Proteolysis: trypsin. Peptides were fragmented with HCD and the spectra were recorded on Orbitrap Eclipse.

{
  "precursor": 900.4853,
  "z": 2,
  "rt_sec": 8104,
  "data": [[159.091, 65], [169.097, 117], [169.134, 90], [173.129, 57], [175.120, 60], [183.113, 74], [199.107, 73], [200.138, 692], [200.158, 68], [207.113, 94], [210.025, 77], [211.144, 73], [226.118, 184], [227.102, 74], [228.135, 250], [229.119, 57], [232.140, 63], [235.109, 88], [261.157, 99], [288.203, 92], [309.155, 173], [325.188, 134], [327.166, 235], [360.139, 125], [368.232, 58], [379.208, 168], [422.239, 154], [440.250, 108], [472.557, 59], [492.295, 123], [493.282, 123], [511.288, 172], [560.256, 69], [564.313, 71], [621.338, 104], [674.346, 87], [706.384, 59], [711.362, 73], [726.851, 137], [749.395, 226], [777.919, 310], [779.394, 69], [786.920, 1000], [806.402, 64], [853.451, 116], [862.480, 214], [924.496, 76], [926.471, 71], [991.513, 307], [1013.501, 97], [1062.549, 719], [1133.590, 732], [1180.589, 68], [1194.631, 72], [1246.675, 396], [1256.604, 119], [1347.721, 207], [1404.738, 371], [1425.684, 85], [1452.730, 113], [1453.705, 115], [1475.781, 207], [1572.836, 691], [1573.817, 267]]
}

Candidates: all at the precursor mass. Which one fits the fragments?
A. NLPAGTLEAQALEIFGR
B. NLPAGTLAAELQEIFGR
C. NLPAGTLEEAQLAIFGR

Answer B: NLPAGTLAAELQEIFGR. Count of matched b and y ions: 14 for A, 18 for B and 13 for C.

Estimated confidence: very high
Peak labels: 169.097 is internal PA; 175.120 is y1; 200.138 is a2; 211.144 is internal LP; 226.118 is internal PAG; 228.135 is b2; 232.140 is y2; 325.188 is b3; 327.166 is internal PAGT; 379.208 is y3; 440.250 is internal PAGTL; 492.295 is y4; 511.288 is internal PAGTLA; 621.338 is y5; 749.395 is y6; 777.919 is y15-H2O 2+; 786.920 is y15 2+; 862.480 is y7; 991.513 is y8; 1062.549 is y9; 1133.590 is y10; 1246.675 is y11; 1347.721 is y12; 1404.738 is y13; 1475.781 is y14; 1572.836 is y15